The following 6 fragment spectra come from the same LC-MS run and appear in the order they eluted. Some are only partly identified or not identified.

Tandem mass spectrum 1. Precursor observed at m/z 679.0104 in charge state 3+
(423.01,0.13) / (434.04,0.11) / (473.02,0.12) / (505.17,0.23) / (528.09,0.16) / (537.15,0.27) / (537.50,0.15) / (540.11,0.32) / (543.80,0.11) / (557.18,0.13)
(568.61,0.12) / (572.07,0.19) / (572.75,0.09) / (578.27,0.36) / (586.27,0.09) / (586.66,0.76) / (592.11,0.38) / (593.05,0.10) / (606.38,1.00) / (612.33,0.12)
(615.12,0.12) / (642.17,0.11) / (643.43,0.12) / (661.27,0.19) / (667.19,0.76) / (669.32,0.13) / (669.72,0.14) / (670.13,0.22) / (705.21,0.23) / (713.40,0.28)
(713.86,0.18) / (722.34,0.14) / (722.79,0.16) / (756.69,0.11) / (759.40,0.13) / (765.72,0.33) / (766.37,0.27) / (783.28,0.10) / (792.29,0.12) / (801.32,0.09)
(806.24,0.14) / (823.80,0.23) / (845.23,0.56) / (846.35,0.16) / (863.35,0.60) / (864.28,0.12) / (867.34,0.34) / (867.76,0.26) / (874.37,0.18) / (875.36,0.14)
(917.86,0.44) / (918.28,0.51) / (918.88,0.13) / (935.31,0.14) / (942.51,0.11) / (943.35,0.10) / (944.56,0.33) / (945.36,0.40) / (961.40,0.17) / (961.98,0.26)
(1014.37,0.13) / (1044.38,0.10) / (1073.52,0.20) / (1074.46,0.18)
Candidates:
* KISTSEEVAQVGTISAN(+0.98)GDK (95%)
Annotated peaks: [(434.04, "y4"), (505.17, "y5"), (586.66, "b11++"), (592.11, "y6"), (593.05, "y6 M+1"), (606.38, "b12-H2O++"), (705.21, "y7"), (722.79, "b14++"), (765.72, "b15++"), (801.32, "b16++"), (806.24, "y8"), (863.35, "y9"), (864.28, "y9 M+1"), (874.37, "b8"), (945.36, "b9"), (1073.52, "b10"), (1074.46, "b10 M+1")]

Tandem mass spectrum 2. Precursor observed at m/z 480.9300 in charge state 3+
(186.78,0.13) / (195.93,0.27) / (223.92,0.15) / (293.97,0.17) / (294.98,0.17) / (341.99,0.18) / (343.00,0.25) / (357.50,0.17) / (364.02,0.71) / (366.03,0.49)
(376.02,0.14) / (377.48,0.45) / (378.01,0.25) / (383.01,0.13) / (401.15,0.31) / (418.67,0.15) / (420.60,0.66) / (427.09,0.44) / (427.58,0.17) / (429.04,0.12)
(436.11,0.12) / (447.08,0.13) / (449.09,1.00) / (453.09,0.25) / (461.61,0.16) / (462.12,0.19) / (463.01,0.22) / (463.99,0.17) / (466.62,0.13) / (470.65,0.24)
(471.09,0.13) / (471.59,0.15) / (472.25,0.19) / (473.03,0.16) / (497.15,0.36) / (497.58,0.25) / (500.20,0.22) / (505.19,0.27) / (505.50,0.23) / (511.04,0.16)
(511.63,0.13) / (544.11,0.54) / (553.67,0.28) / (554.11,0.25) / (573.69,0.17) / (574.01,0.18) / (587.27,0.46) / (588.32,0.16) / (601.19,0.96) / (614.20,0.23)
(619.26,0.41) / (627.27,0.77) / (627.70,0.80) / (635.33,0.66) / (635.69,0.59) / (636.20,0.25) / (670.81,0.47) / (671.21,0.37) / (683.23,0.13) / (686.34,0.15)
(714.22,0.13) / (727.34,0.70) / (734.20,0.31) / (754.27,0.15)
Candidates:
* RGDITALIGPN(+0.98)GAGK (90%)
Annotated peaks: [(364.02, "b7++"), (420.60, "b8++"), (447.08, "y5"), (449.09, "b9++"), (500.20, "y11++"), (544.11, "y6"), (601.19, "y7"), (614.20, "b6 or y13++"), (619.26, "b13++"), (714.22, "y8"), (727.34, "b7")]

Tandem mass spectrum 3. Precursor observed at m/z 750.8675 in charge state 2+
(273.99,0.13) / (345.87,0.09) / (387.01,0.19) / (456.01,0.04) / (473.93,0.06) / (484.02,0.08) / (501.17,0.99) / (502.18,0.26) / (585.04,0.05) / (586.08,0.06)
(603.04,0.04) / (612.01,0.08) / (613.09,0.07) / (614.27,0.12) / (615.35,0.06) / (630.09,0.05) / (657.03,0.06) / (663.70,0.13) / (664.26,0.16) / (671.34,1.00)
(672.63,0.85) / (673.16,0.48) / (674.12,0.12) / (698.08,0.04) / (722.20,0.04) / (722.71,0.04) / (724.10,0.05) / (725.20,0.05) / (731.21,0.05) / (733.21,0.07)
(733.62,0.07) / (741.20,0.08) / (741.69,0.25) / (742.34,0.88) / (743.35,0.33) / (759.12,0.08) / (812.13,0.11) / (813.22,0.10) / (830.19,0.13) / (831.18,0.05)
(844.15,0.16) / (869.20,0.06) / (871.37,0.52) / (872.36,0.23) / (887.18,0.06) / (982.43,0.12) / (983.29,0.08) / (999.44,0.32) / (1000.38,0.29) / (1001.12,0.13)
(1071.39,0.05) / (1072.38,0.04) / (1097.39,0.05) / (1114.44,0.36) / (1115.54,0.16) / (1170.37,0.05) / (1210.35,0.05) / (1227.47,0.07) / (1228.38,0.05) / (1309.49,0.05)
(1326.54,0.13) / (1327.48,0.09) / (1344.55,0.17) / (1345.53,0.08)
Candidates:
* GVN(+0.98)DDQEAGINIVR (90%)
Annotated peaks: [(273.99, "y2"), (387.01, "b4"), (484.02, "b5-H2O"), (501.17, "y4"), (612.01, "b6-H2O"), (614.27, "y5"), (630.09, "b6"), (663.70, "y12-H2O++"), (671.34, "y6"), (672.63, "y12++"), (722.20, "y13++"), (731.21, "a7"), (741.20, "b7-H2O"), (741.69, "prec-H2O++"), (742.34, "y7"), (743.35, "y7 M+1"), (759.12, "b7"), (812.13, "b8-H2O"), (830.19, "b8"), (831.18, "b8 M+1"), (869.20, "b9-H2O"), (871.37, "y8"), (872.36, "y8 M+1"), (887.18, "b9"), (982.43, "y9-NH3"), (999.44, "y9"), (1114.44, "y10"), (1115.54, "y10 M+1"), (1210.35, "b12-NH3"), (1227.47, "b12"), (1228.38, "b12 M+1"), (1309.49, "b13-NH3"), (1326.54, "b13"), (1344.55, "y12"), (1345.53, "y12 M+1")]

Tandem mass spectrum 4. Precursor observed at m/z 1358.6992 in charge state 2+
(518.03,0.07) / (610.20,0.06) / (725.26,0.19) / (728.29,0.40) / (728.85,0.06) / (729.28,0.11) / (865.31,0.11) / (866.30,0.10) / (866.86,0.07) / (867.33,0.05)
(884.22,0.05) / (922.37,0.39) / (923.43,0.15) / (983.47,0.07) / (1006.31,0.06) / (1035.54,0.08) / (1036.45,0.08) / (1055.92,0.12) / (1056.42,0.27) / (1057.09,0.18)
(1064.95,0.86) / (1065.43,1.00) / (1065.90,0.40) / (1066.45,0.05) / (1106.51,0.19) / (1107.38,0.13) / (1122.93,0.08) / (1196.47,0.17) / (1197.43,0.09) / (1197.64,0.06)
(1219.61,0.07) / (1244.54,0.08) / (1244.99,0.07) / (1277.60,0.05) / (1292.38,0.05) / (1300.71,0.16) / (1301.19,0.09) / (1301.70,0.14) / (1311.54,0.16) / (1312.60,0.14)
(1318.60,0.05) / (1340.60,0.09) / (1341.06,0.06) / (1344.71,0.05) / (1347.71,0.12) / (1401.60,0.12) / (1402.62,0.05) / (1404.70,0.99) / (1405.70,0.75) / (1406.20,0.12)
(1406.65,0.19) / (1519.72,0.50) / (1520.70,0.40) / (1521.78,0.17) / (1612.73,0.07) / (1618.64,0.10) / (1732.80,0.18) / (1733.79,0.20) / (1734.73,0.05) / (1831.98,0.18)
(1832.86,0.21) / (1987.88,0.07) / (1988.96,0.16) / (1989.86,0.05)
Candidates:
* DLGWDPSIVNVN(+0.98)GGAIAIGHPIGASGAR at M+1 (90%)
Annotated peaks: [(728.29, "y8"), (865.31, "y9"), (866.86, "y19++"), (884.22, "b8"), (922.37, "y10"), (923.43, "y10 M+1"), (983.47, "b9"), (1035.54, "y11"), (1065.43, "y23++"), (1106.51, "y12"), (1107.38, "y12 M+1"), (1196.47, "b11"), (1197.43, "b11 M+1"), (1219.61, "y13"), (1244.54, "y26++"), (1300.71, "y27++"), (1311.54, "b12"), (1312.60, "b12 M+1"), (1340.60, "a13"), (1347.71, "y15"), (1404.70, "y16"), (1405.70, "y16 M+1"), (1519.72, "y17"), (1520.70, "y17 M+1"), (1618.64, "y18"), (1732.80, "y19"), (1733.79, "y19 M+1"), (1831.98, "y20"), (1987.88, "b20")]

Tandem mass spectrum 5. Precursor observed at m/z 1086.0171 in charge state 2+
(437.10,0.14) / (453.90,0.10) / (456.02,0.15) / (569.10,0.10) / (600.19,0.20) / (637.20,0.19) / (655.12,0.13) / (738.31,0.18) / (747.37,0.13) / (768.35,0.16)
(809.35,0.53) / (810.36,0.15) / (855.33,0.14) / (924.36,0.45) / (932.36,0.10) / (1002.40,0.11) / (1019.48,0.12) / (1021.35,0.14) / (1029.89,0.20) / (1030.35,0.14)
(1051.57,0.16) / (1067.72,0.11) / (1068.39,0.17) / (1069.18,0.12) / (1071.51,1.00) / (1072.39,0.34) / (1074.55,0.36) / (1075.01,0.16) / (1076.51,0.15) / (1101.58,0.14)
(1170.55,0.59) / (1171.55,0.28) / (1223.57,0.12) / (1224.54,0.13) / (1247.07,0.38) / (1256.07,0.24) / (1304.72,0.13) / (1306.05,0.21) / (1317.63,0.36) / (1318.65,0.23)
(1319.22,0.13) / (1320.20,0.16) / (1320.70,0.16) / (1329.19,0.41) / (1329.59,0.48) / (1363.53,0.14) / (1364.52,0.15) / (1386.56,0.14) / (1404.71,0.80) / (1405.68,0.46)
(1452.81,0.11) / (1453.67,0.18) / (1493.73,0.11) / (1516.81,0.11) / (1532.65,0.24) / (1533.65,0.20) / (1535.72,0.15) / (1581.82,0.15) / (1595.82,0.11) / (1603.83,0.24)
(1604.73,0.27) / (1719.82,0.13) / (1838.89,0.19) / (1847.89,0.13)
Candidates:
* ADFANAGATQ(+0.98)FGSGWAWVSVK (60%)
* ADFAN(+0.98)AGATQFGSGWAWVSVK (10%)
* something unlisted (30%)
Positional isomers that this scan does not fully resolve.
Annotated peaks for the leading candidate: [(932.36, "y8"), (1019.48, "y9"), (1076.51, "y10"), (1223.57, "y11"), (1453.67, "y13"), (1535.72, "b16-H2O"), (1581.82, "y15"), (1838.89, "b18")]

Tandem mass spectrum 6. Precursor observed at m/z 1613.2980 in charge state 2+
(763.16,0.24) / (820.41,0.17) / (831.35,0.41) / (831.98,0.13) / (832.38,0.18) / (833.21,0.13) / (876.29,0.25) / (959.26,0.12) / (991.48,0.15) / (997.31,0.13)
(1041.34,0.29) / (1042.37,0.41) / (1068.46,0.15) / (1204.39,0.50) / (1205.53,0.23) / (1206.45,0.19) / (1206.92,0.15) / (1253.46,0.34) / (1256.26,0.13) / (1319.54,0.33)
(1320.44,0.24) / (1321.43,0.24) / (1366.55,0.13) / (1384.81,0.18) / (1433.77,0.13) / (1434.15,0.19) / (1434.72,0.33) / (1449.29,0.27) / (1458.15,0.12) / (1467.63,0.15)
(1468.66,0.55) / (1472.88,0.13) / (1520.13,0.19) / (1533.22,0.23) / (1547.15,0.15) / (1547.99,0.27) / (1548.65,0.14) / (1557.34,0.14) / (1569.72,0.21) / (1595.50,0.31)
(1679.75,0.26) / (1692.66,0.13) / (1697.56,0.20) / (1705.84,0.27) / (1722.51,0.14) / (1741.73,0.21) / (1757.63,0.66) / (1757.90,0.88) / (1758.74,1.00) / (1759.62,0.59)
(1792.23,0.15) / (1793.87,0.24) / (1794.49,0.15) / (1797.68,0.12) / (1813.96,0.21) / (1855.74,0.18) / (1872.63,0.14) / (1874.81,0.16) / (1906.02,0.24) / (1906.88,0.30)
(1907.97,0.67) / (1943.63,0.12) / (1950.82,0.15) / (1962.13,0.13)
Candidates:
* LGIPVVAIIDSNC(+57.02)DPDLIDYPIPGNDDASR at M+1 (65%)
* LGIPVVAIIDSNC(+57.02)DPDLIDYPIPGN(+0.98)DDASR (10%)
* something unlisted (25%)
Either deamidation, or the instrument picked a heavier isotope.
Annotated peaks for the leading candidate: [(763.16, "b8"), (831.35, "y8"), (876.29, "b9"), (991.48, "b10"), (1041.34, "y10"), (1204.39, "y11"), (1205.53, "y11 M+1"), (1319.54, "y12"), (1320.44, "y12 M+1"), (1467.63, "b14"), (1679.75, "b16"), (1757.90, "y16"), (1758.74, "y16 M+1"), (1855.74, "y17-NH3"), (1872.63, "y17"), (1906.02, "b18"), (1906.88, "b18 M+1")]

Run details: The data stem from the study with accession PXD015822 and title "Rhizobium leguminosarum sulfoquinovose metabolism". Derived from Rhizobium cf. leguminosarum. Recorded for this sample: material: whole cell lysate; treatment: sulfoquinovose. Digested with trypsin. Recorded with CID fragmentation (instrument: LTQ Orbitrap Elite). Fragments were measured at unit resolution, so match them within 0.5 m/z.